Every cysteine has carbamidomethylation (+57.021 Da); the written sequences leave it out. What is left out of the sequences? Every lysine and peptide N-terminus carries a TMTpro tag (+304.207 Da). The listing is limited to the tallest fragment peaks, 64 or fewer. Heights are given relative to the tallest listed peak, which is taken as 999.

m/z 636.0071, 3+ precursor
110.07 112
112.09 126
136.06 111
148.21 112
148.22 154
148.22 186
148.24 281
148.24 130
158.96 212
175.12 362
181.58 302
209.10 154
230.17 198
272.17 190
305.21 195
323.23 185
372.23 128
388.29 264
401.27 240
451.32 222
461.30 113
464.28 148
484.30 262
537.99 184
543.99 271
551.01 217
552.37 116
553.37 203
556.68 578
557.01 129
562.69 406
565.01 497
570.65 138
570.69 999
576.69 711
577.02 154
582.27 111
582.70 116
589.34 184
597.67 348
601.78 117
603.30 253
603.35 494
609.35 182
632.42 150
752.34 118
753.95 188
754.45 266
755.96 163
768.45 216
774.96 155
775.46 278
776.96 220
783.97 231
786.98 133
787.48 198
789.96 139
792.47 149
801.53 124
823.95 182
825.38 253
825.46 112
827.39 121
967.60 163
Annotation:
  175.12 y1+
  272.17 y2+
  801.53 y4+
  401.27 y4++
  601.78 b7++
  967.60 y6-H3PO4+
  484.30 y6-H3PO4++
  372.23 b4-H3PO4++
  603.35 precursor-H3PO4+++
  112.09 immonium R-NH3
  305.21 cleaved tag
Candidates, best first: {"RGRS[+79.9663]PS[+79.9663]PKPR": "90%"}
Mods: phosphorylation on S4 and phosphorylation on S6
Molecular formula: C63[13C]14H136N22[15N]4O25P2
Mass error: -0.1 ppm
Share of listed intensity explained: 17%
Cleavages seen: 4 of 9

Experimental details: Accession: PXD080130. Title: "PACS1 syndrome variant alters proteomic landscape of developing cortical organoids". Species of origin: Homo sapiens. Sample conditions: material: cortical organoids. The proteins were cleaved with trypsin. Note that the data were acquired on Orbitrap Fusion Lumos with HCD fragmentation.